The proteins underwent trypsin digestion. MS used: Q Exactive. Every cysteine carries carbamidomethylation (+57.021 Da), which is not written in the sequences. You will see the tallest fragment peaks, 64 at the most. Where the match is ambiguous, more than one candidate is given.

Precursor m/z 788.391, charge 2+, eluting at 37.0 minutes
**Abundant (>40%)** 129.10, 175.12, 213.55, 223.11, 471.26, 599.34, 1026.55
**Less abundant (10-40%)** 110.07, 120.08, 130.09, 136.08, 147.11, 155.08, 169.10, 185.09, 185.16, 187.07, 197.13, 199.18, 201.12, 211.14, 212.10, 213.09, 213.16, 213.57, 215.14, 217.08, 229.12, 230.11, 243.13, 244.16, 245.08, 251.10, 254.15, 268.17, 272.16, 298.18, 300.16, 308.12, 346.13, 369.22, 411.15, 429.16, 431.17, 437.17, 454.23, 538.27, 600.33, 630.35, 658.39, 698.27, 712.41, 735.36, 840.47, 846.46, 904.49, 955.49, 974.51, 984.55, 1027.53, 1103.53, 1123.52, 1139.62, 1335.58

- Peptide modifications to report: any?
  No modification to report.

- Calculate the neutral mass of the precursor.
  It comes to 1574.767 Da, via (m/z − 1.00728) × 2.

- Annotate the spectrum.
  175.12 (y1 +R) | 471.26 (y5) | 599.34 (y7 +GA) | 712.41 (y8 +I) | 840.47 (y9 +Q) | 955.49 (y10 +D) | 1139.62 (y12 +IA) | 251.10 (b2 +SY) | 308.12 (b3 +G) | 437.17 (b4 +E) | 454.23 (y5-NH3) | 223.11 (a2) | 136.08 (imm Y)

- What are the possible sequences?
  SYGEIADQIGAPGAAR
Match probability: 99%
Alternative assignments: none found

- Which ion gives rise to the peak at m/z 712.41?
  You are looking at y8 at m/z 712.41, which corresponds to the last 8 residues (IGAPGAAR), charge 1+.

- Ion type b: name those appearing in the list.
  b2, b3 and b4.

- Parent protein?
  Methylated-DNA--protein-cysteine methyltransferase (ogt, P9WJW5), residues 94 to 109.